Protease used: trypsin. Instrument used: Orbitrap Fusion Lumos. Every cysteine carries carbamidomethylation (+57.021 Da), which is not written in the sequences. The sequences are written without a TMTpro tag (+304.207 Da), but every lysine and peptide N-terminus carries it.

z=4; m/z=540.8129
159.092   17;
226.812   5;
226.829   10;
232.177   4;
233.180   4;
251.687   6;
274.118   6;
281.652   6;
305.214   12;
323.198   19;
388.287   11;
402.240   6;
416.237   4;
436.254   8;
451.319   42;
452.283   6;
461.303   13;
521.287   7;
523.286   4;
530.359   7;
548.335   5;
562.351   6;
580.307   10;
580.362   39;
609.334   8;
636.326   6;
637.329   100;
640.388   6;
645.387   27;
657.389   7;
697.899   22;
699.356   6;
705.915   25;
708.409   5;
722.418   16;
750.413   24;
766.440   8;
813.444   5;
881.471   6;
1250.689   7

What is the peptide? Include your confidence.
MSGGLPKDWEK
Confidence: 99%

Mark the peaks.
637.329 b4; 451.319 y1; 580.362 y2; 645.387 internal PKD; 705.915 y6^2+; 750.413 b5; 697.899 b8^2+; 159.092 imm. W; 722.418 a5; 305.214 whole tag; 580.307 b3; 436.254 b1; 609.334 a4; 766.440 y3; 657.389 y5^2+; 530.359 internal PK; 640.388 b7^2+; 562.351 y2-18; 881.471 y4; 548.335 internal KD; 523.286 b2